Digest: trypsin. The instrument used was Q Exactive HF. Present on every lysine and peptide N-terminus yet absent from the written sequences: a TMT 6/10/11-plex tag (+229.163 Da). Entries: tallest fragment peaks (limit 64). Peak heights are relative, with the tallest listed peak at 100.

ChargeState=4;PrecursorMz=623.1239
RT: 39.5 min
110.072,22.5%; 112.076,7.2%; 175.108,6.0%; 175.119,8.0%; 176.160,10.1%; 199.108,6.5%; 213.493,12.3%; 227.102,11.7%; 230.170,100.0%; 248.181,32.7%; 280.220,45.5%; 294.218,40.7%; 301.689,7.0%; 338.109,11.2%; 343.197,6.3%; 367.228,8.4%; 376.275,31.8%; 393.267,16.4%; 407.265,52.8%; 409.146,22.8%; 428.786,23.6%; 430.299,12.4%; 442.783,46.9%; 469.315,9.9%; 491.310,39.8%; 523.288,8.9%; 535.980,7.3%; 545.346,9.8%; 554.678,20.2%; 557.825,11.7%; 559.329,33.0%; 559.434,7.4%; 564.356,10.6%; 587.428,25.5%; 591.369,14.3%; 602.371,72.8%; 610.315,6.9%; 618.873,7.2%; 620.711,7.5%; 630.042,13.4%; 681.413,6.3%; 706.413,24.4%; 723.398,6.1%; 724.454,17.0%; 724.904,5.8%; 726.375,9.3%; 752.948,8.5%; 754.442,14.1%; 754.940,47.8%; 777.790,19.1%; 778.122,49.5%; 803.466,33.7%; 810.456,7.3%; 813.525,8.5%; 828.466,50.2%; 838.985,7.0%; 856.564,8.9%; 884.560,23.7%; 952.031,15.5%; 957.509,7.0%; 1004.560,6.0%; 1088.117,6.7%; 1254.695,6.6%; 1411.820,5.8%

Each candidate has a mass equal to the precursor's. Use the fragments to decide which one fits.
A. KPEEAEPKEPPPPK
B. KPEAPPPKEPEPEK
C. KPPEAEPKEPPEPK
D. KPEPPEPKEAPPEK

Option B. For the b and y ions, the match counts are 7 for A, 21 for B, 9 for C and 10 for D.

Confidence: 99%
Ions assigned:
199.11,internal PE-CO
227.10,internal PE
230.17,intact tag
294.22,b1^2
301.69,y3^2
376.28,y1
407.27,b3^2
442.78,b4^2
491.31,b5^2
535.98,y10^3
554.68,b9^3
559.43,a1
587.43,b1
602.37,y3
618.87,parent-NH3^4
630.04,b11^3
681.41,internal PPKE
706.41,y8^2
754.94,y9^2
803.47,y10^2
810.46,y5-H2O
813.53,b3
828.47,y5
838.99,y11^2
856.56,a4
884.56,b4
952.03,y13^2
957.51,y6
1411.82,y8